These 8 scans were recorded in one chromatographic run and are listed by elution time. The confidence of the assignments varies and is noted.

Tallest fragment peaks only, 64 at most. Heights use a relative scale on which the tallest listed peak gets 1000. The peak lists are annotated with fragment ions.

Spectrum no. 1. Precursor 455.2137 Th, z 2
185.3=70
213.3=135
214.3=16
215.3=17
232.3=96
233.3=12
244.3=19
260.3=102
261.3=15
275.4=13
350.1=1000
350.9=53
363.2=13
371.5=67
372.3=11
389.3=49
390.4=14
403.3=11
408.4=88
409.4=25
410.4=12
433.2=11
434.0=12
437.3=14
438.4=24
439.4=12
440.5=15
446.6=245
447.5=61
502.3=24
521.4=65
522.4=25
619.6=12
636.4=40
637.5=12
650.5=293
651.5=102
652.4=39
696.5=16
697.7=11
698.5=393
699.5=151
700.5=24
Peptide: no reliable match

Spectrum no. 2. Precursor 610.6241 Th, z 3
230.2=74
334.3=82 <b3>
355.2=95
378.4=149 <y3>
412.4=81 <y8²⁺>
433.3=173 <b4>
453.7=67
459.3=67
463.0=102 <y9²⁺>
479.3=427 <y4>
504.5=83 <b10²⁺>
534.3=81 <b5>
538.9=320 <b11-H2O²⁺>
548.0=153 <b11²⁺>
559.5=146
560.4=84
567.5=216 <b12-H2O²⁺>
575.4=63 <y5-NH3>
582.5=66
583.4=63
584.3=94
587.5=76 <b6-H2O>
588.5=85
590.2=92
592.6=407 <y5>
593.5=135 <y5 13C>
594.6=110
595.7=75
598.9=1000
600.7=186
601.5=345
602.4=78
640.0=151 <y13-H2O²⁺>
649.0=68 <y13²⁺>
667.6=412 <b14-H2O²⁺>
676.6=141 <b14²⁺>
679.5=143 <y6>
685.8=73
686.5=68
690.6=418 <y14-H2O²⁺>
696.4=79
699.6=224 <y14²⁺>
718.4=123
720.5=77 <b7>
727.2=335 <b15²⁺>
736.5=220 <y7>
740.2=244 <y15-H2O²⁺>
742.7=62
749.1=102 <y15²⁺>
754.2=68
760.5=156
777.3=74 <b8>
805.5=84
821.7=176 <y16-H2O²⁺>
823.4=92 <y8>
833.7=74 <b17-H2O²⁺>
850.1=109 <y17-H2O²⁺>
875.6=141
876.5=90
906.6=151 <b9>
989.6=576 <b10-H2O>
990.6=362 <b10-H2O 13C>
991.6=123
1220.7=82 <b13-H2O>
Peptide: LGYVTADGETSGSITC(+71.04)GK
Confidence in the match: 75%
Alternative assignments: something unlisted 25%

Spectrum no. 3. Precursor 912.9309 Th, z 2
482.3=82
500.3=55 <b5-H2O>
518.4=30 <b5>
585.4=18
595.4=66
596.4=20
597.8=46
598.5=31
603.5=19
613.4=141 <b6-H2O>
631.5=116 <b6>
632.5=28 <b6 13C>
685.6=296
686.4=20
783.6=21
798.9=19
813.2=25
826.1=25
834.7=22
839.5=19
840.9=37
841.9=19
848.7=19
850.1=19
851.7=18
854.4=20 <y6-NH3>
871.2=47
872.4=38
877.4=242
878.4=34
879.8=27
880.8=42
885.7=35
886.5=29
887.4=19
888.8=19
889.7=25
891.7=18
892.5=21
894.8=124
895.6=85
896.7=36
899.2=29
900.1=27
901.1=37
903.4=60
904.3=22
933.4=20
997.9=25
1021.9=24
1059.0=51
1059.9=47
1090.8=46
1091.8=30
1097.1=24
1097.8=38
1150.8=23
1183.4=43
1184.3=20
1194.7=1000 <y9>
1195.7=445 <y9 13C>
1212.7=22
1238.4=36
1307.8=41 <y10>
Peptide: ISETSLPPD(+14.02)MYEC(+57.02)LR
Confidence in the match: 25%
Alternative assignments: something unlisted 75%

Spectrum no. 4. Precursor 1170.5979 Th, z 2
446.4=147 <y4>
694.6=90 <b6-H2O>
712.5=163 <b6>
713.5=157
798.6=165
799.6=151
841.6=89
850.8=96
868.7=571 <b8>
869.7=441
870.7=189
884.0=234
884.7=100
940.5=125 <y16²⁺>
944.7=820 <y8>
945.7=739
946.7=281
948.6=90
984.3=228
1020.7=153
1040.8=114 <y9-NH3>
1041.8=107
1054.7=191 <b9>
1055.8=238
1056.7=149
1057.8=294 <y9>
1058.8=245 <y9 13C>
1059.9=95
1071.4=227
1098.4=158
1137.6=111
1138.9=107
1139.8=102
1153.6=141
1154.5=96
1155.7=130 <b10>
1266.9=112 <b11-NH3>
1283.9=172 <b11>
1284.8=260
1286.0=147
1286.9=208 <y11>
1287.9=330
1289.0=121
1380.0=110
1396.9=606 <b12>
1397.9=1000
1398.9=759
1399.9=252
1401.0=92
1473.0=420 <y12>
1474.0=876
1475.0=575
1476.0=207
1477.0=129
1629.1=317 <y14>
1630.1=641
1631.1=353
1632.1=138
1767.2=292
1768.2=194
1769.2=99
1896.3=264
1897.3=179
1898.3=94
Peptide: SITC(+57.02)IHGVWTQLPQC(+71.04)VAIDK
Confidence in the match: 35%
Alternative assignments: something unlisted 65%

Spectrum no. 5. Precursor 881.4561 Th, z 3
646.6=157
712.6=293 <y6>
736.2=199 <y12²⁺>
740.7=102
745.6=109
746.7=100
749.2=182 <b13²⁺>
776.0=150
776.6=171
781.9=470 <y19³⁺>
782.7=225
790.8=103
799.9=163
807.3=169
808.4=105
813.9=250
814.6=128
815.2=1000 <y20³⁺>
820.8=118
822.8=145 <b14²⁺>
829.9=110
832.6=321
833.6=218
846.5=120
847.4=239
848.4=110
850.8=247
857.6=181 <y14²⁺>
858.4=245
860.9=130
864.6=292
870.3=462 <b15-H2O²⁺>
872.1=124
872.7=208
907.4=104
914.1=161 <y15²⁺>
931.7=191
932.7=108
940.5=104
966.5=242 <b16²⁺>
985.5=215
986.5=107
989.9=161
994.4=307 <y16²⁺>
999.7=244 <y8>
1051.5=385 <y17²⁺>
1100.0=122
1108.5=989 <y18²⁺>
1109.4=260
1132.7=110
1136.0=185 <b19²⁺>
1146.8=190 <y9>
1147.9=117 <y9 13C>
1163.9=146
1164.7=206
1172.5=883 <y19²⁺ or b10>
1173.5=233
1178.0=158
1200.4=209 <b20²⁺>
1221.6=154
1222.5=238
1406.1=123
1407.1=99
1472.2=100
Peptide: SLVQNNC(+57.02)LSRPNIFLC(+71.04)PEIEPK
Confidence in the match: 40%
Alternative assignments: something unlisted 60%

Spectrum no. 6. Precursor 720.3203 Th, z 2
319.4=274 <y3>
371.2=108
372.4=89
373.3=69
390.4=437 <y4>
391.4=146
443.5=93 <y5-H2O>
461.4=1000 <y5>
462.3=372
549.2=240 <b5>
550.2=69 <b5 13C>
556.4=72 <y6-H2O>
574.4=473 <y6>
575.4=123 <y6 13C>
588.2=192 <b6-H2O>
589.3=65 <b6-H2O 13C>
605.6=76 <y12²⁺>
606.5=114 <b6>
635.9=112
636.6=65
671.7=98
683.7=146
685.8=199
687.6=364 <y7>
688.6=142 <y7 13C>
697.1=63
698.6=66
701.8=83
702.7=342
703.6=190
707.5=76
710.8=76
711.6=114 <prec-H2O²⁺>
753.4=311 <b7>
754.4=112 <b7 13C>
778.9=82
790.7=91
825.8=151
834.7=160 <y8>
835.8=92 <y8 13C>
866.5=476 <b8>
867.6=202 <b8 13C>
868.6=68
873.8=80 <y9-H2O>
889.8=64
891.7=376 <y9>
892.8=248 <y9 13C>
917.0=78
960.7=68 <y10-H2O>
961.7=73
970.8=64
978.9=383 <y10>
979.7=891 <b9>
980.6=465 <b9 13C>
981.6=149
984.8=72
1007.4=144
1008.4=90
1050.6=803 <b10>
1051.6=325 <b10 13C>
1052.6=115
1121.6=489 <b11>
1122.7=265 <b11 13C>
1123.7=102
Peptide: C(+39.99)SC(+57.02)ASGFLLAADGK
Confidence in the match: 75%
Alternative assignments: something unlisted 25%

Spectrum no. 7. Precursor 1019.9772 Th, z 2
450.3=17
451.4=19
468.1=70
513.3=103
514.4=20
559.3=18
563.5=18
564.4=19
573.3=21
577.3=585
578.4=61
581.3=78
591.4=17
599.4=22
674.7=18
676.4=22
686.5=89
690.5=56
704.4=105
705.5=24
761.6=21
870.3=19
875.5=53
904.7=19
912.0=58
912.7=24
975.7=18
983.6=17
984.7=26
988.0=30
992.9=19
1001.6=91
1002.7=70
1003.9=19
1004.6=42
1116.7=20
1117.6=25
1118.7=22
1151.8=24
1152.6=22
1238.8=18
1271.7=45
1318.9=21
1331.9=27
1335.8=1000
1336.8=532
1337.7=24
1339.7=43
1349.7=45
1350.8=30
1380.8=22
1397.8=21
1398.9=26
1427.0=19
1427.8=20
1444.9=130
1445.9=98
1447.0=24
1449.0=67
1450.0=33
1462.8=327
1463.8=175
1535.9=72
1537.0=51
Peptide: none found

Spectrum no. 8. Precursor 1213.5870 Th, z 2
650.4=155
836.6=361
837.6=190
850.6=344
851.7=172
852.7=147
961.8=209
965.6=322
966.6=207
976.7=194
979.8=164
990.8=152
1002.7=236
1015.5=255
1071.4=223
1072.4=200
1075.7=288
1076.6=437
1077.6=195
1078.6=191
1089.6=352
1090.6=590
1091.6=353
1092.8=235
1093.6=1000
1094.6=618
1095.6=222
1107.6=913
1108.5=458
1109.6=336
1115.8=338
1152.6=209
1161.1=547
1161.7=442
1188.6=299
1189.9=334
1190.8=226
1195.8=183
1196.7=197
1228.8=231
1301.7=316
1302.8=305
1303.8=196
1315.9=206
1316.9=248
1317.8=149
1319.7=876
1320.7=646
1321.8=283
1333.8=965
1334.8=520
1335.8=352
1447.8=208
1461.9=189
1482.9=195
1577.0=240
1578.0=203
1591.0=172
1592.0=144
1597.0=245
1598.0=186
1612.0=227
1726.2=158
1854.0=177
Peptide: no peptide assigned

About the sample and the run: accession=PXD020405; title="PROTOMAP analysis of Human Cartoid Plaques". The sample comes from Homo sapiens. The study compares the proteome of ruptured (ulcerated) regions of human carotid atherosclerotic plaques with stable plaque tissue from the same specimens, using the PROTOMAP approach. Sample conditions: material: carotid atherosclerotic plaque tissue; clinical group: carotid atherosclerosis; method: SDS-PAGE in-gel tryptic digest, label-free LC-MS/MS; fraction: gel band 3. Protease for the digest: trypsin. Precursor fragmentation: CID. Fragment tolerance: 0.5 m/z.